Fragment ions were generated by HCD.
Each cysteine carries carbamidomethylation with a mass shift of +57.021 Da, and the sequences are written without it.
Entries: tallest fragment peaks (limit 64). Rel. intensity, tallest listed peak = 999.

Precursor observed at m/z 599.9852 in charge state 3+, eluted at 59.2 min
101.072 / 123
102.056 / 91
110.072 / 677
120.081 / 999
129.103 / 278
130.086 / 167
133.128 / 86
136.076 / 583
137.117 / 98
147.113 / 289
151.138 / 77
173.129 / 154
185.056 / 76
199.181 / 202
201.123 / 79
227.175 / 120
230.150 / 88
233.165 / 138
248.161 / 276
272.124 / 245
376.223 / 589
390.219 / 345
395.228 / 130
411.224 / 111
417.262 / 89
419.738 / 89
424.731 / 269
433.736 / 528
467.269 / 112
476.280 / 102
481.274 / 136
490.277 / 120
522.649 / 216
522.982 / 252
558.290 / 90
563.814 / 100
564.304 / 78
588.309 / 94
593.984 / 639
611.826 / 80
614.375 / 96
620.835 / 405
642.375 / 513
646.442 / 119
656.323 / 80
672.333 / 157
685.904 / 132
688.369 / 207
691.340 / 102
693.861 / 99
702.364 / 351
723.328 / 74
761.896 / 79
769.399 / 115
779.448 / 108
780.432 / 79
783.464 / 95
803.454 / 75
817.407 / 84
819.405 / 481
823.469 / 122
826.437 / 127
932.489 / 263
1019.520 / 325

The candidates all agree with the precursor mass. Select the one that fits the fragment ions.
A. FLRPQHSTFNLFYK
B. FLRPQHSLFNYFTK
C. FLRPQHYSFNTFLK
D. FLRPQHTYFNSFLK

Best fit: B

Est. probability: 99%
Fragment annotation: Imm-Q = 101.072, Imm-H = 110.072, Imm-F = 120.081, y1-H2O = 129.103, y1-NH3 = 130.086, Imm-Y = 136.076, y1 = 147.113, int SL-CO = 173.129, int SL = 201.123, y2-H2O = 230.150, a2 = 233.165, y2 = 248.161, b6++ = 390.219, y3 = 395.228, b3 = 417.262, b7-H2O++ = 424.731, b7++ = 433.736, b8-H2O++ = 481.274, b8++ = 490.277, y4 = 558.290, b9++ = 563.814, parent-H2O+++ = 593.984, b10-H2O++ = 611.826, a5 = 614.375, b10++ = 620.835, b5 = 642.375, y5 = 672.333, b11++ = 702.364, y12++ = 769.399, y6 = 819.405, y7 = 932.489, y8 = 1019.520